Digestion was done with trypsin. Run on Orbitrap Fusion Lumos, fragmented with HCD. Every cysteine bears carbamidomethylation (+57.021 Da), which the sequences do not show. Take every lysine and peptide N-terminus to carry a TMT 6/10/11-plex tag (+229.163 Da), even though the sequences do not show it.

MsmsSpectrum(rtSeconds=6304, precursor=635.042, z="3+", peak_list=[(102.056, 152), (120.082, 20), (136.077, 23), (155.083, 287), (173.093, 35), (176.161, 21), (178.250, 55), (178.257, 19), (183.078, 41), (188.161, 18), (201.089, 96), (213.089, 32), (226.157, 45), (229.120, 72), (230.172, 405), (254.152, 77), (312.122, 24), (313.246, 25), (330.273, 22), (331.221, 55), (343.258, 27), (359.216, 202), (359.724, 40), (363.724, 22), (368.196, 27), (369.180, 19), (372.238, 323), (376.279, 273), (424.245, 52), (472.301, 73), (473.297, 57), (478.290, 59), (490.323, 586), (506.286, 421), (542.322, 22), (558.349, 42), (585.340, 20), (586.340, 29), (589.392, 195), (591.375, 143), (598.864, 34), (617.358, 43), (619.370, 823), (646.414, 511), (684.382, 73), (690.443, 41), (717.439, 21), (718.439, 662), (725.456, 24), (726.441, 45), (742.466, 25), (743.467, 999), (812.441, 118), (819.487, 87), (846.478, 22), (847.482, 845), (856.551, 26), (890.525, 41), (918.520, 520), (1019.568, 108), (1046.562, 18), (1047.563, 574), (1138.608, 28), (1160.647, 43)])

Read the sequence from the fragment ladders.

Precursor m/z 635.042 at 3+ works out to 1902.104 Da neutral mass.

y ions read from the C-terminal end; the starting point is water plus a proton (19.018):
y1 376.279: +357.261 = K(+229.16)
y2 490.323: +114.044 = N
y3 589.392: +99.069 = V
y4 646.414: +57.022 = G
y5 743.467: +97.053 = P
y6 856.551: +113.084 = L/I
Remaining mass between the last y ion and MH+: 1046.56 = a stretch that the mass alone does not identify

With a proton (1.007) as the starting point, the b ladder from the N-terminus reads:
b1 359.216: +358.209 = E with the terminal +229.16
b2 506.286: +147.070 = F
b3 619.370: +113.084 = L/I
b4 718.439: +99.069 = V
b5 847.482: +129.043 = E
b6 918.520: +71.038 = A
b7 1047.563: +129.043 = E
b8 1160.647: +113.084 = L/I

It matches EFIVEAELPGVNK, which is 1902.087 Da by calculation. Telling L from I takes more than these masses.

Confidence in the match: very strong
Assigned peaks: y1 at 376.279, y2 at 490.323, y3 at 589.392, y4 at 646.414, y5 at 743.467, y5²⁺ at 372.238, y6 at 856.551, b1 at 359.216, b2 at 506.286, b3 at 619.370, b4 at 718.439, b5 at 847.482, b6 at 918.520, b7 at 1047.563, b8 at 1160.647, y2-NH3 at 473.297, y5-NH3 at 726.441, y5-NH3²⁺ at 363.724, a1 at 331.221, a2 at 478.290, a3 at 591.375, a4 at 690.443, a5 at 819.487, a6 at 890.525, a7 at 1019.568, internal PG at 155.083, internal EA-CO at 173.093, internal EA-H2O at 183.078, internal EA at 201.089, internal VE at 229.120, internal PGV at 254.152, internal PGVN at 368.196, E immonium at 102.056, F immonium at 120.082, cleaved tag at 230.172